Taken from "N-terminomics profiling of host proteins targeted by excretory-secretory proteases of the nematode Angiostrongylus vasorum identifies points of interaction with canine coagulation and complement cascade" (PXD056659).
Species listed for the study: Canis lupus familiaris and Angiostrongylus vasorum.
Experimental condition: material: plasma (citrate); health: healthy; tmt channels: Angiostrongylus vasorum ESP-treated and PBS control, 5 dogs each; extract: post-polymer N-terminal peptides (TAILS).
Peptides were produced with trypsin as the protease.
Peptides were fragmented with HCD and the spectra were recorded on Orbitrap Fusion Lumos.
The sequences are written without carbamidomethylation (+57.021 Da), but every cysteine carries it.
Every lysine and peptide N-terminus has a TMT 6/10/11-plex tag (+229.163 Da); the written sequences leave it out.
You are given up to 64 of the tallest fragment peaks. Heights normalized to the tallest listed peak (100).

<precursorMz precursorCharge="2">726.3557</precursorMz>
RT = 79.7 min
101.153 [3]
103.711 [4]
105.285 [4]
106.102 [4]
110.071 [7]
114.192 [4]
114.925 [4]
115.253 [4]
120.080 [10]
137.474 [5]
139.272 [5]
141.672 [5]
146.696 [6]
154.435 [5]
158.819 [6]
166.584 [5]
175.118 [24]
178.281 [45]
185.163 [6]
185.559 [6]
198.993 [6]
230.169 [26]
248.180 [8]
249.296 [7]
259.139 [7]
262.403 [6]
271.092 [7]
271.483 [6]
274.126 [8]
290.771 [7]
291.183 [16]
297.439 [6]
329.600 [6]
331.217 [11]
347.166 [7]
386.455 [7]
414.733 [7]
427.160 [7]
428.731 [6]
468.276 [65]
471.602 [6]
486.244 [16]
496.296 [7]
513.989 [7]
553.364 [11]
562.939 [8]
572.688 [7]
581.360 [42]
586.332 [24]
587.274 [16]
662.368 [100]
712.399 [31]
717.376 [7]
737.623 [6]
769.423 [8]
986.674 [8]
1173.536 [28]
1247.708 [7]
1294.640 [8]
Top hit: THIMGSDSDIF 0.99
PTMs: only the fixed ones
Calculated monoisotopic mass: 1450.6965 Da
Precursor mass error: +0.2 ppm
Matched intensity: 38%
Bond coverage: 8 of 10
Observed mass: 1450.697 Da
Stretches of unproven order: S8-D9, I10-F11
Ion assignments:
  110.071 immonium H
  120.080 immonium F
  230.169 intact tag
  331.217 b1
  428.731 b6²⁺
  468.276 b2
  486.244 b7²⁺
  553.364 a3
  581.360 b3
  587.274 b9²⁺
  712.399 b4
  769.423 b5
  1173.536 b9